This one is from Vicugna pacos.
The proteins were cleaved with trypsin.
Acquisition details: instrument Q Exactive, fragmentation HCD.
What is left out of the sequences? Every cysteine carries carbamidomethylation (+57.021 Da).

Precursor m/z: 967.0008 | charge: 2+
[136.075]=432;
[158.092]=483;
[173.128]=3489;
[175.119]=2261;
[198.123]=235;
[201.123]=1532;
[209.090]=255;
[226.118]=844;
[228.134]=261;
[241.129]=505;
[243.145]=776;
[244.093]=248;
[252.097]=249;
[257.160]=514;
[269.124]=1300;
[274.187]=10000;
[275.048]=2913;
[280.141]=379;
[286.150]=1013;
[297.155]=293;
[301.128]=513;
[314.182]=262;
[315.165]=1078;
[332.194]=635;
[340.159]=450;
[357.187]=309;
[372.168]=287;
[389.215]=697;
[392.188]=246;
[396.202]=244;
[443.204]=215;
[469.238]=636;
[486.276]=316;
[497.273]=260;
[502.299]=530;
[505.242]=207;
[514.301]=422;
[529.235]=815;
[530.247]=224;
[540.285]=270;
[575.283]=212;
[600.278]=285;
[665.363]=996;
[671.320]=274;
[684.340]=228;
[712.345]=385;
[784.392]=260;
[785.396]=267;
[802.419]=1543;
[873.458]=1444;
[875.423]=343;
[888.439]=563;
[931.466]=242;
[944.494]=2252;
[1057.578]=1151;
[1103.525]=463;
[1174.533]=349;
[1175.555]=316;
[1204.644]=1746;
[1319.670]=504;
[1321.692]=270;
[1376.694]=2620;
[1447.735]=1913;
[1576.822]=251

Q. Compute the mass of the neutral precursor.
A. 1931.987 Da; that is (m/z − 1.00728) times 2.

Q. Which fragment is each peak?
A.
y1 +R 175.12
y2 +V 274.19
y3 +D 389.22
y4 +L 502.30
y5 +Y 665.36
y6 +H 802.42
y7 +A 873.46
y8 +A 944.49
y9 +L 1057.58
y10 +F 1204.64
y11 +D 1319.67
y12 +G 1376.69
y13 +A 1447.74
b2 +SI 201.12
b3 +N 315.17
y1-17 158.09
y2-17 257.16
y6-17 785.40
b3-18 297.16
b4-17 469.24
a2 173.13
IN internal 228.13
K(carb)A internal 243.15
AGD internal 244.09
AAH internal 280.14
NK(carb) internal 286.15
HY internal 301.13
FLA internal 332.19
NK(carb)A internal 357.19
AHY internal 372.17
AAHY internal 443.20
imm(Y) 136.08

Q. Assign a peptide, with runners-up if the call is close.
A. SINK(carb)AGDFLAAHYLDVR - 0.90

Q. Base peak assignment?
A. m/z 274.187 is identified as y2, representing the last 2 residues (VR), charge 1+.

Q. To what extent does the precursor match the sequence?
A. theoretical_mz=967.0000; error=+0.9 ppm.